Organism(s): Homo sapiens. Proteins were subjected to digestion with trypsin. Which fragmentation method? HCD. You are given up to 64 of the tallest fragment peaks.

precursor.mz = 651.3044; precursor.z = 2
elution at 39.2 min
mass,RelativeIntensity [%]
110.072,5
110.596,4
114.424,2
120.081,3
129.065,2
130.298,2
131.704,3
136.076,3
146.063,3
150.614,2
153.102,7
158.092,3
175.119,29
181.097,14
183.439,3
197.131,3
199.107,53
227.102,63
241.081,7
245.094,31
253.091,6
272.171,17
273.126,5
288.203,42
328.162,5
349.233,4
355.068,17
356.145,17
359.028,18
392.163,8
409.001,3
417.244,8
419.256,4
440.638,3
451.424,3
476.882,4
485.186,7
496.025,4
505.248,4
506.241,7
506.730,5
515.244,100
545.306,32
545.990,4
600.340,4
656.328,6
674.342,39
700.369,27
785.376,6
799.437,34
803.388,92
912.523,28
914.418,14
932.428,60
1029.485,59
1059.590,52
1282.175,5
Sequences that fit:
1. (+42.01)-MVPEEEQELR	0.99
Calculated monoisotopic mass: 1300.5969 Da | Precursor mass error: -2.0 ppm | Intensity explained: 65% | Backbone bonds with an ion: 8 of 9 | Protein match: Retinaldehyde-binding protein 1 (RLBP1, P12271)
Annotation:
mz,ion
146.063,a1
158.092,y1-NH3
175.119,y1
199.107,internal PE-CO
227.102,internal PE
273.126,b2
288.203,y2
356.145,internal PEE
417.244,y3
485.186,internal PEEE
506.241,y8-H2O 2+
506.730,y8-NH3 2+
515.244,y8 2+
545.306,y4
656.328,y5-H2O
674.342,y5
785.376,y6-H2O
803.388,y6
914.418,y7-H2O
932.428,y7
1029.485,y8